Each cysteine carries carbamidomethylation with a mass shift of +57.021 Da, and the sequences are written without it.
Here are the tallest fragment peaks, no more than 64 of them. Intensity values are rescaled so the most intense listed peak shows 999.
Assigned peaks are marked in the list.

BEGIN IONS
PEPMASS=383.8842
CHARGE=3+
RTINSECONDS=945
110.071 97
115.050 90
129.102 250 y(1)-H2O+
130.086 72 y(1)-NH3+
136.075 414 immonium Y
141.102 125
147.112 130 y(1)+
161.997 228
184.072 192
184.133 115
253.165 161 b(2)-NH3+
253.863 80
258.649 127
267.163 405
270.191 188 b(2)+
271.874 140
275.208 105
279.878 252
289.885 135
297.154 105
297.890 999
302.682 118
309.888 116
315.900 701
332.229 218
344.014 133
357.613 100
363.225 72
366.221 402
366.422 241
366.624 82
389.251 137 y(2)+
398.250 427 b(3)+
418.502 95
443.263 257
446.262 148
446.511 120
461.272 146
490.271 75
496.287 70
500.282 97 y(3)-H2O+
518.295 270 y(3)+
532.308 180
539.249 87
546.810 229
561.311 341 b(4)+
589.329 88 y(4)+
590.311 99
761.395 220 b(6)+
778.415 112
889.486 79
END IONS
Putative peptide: LRQYAEK[+114.0429]K (near certain)
Modifications: a diglycine remnant of ubiquitin on K7
Chemical formula: C50H84N16O15
Error: +0.5 ppm
Matched intensity: 28%
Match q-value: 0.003
From protein: Elongation factor 1-delta (Eef1d, P57776)
Protein positions: 179-186
Organism: Mus musculus
Residues the ladder does not order: L1-R2

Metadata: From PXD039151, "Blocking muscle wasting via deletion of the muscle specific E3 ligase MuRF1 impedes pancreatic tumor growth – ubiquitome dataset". organism=Mus musculus. Recorded for this sample: material: tibialis anterior muscle (pooled); extract: diGly (K-ε-GG) ubiquitin remnant peptide enrichment. Digestion of the proteins employed trypsin. How were the spectra acquired? On Orbitrap Fusion Lumos, using HCD.